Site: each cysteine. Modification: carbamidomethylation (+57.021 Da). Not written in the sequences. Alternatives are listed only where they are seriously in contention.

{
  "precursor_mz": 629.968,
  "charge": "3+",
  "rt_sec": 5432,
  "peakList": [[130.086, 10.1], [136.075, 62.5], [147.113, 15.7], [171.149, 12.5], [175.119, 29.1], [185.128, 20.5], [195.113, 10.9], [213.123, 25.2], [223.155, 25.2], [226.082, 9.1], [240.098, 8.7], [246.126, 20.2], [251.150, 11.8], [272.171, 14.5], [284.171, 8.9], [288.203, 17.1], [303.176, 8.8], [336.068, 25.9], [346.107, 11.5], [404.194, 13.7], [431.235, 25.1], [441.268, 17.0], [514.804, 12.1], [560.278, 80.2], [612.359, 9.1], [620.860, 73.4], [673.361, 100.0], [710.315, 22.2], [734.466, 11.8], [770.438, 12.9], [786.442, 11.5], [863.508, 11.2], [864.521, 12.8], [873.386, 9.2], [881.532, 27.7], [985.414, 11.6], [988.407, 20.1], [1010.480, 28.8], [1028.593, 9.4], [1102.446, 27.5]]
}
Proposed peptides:
1. KMEASYYDNIIEQQR [0.99]
Formula: C81H126N22O28S
Calculated mass: 1886.8833 Da
Source protein: Dedicator of cytokinesis protein 3 (Dock3, Q8CIQ7)
Location: 1332-1346
Taxon: Mus musculus
Neutral mass: 1886.882 Da
Explained peaks: y1+ = 175.119, y2+ = 303.176, y3+ = 431.235, y4+ = 560.278, y5+ = 673.361, y6+ = 786.442, b6+ = 710.315, b7+ = 873.386, b8+ = 988.407, b9+ = 1102.446, imm(Y) = 136.075

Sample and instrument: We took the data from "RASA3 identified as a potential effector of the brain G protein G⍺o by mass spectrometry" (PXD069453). Organism(s): Mus musculus. Sample details: material: whole brain lysate immunoprecipitate; treatment: anti-Gαo IP, GTPγS; dose: 100 µM nucleotide; extract: gel plug in-gel tryptic digest. Proteolytic enzyme: trypsin. Source instrument: Q Exactive Plus.